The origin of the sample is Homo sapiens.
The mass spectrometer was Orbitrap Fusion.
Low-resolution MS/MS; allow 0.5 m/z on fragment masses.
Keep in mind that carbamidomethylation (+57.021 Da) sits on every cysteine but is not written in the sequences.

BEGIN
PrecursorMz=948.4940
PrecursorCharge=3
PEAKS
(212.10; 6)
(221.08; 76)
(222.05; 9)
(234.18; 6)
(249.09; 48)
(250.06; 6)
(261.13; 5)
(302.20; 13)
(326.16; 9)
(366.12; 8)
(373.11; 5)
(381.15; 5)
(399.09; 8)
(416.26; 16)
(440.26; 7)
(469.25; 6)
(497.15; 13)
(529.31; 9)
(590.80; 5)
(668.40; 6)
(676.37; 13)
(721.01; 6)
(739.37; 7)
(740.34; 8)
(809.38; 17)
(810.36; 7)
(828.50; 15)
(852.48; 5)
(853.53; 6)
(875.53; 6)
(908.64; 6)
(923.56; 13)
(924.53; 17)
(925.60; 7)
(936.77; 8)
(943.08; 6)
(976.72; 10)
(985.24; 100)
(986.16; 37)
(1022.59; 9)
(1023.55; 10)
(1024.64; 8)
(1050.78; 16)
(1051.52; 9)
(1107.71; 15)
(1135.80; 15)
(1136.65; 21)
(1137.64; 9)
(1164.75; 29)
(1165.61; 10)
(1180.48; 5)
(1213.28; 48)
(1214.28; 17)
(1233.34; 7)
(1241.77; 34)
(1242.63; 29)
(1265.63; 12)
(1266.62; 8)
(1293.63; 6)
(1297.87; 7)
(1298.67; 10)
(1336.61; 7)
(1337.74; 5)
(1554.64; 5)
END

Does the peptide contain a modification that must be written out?
Yes, namely a heavy SILAC label on R14 and a heavy SILAC label on K26.

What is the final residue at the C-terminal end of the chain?
K, lysine.

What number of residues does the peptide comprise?
26 residues in total.

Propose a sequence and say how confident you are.
TFIGPGGNMPGYLR(+10)PETAQGIFLNFK(+8) 0.99

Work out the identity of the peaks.
302.20  y2 +FK(+8)
416.26  y3 +N
529.31  y4 +L
676.37  y5 +F
936.77  y16²⁺
985.24  y17²⁺ +P
1050.78  y18²⁺ +M
1107.71  y19²⁺ +N
1164.75  y21²⁺ +GG
1213.28  y22²⁺ +P
809.38  y22³⁺
1241.77  y23²⁺ +G
1298.67  y24²⁺ +I
249.09  b2 +TF
875.53  b9
399.09  y3-NH3
221.08  a2
828.50  y7-H2O or y23³⁺

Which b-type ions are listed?
b2 and b9.

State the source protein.
Glycine--tRNA ligase (GARS1, P41250), residues 284 to 309.